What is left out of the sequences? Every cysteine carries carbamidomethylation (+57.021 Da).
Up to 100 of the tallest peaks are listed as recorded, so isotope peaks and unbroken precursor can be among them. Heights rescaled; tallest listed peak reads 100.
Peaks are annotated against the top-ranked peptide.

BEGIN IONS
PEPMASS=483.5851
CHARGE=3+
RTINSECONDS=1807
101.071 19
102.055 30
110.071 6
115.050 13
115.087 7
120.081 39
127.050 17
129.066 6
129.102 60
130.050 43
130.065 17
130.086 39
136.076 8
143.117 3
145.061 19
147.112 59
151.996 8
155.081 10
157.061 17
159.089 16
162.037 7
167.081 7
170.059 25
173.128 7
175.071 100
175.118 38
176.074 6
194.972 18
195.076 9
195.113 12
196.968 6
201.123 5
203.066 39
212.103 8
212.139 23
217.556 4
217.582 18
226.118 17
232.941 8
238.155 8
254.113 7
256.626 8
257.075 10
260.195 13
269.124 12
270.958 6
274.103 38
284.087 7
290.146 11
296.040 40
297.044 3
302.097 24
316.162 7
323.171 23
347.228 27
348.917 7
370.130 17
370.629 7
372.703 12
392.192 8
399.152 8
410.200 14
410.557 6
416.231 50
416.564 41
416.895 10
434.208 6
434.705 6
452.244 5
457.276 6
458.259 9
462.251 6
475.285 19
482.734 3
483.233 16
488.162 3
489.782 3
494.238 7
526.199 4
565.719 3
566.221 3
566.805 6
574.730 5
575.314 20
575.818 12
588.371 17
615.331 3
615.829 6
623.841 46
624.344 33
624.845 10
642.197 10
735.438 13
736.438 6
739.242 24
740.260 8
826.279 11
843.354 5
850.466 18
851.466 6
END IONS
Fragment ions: 147.11: y1; 260.20: y2; 347.23: y3; 475.29: y4; 588.37: y5; 735.44: y6; 850.47: y7; 489.78: y8^2+; 575.31: y10^2+; 623.84: y11^2+; 416.23: y11^3+; 203.07: b2; 129.10: y1-18; 130.09: y1-17; 457.28: y4-18; 458.26: y4-17; 566.81: y10-17^2+; 615.33: y11-17^2+; 843.35: b8-18; 175.07: a2; 269.12: PGN internal; 101.07: imm. Q; 120.08: imm. F; 176.07: a2 isotope; 416.56: y11^3+ isotope; 416.90: y11^3+ 2nd isotope; 575.82: y10^2+ isotope; 624.34: y11^2+ isotope; 624.85: y11^2+ 2nd isotope; 736.44: y6 isotope; 851.47: y7 isotope
Peptide call: DSPGNKDFLQSLK
Match probability: 99%
Formula: C63H101N17O22
Theoretical neutral mass: 1447.7307 Da
Source protein: Alpha-2-antiplasmin (SERPINF2, P08697)
Location: 449-461
Protein's organism: Homo sapiens
Observed mass: 1447.733 Da
Residues whose order the peaks leave open: D1-S2, G4-N5

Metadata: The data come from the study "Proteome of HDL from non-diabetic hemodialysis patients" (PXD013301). The sample is from Homo sapiens. Sample conditions: material: HDL from plasma; clinical group: hemodialysis, non-diabetic. Proteolytic enzyme: trypsin. Spectra from Q Exactive.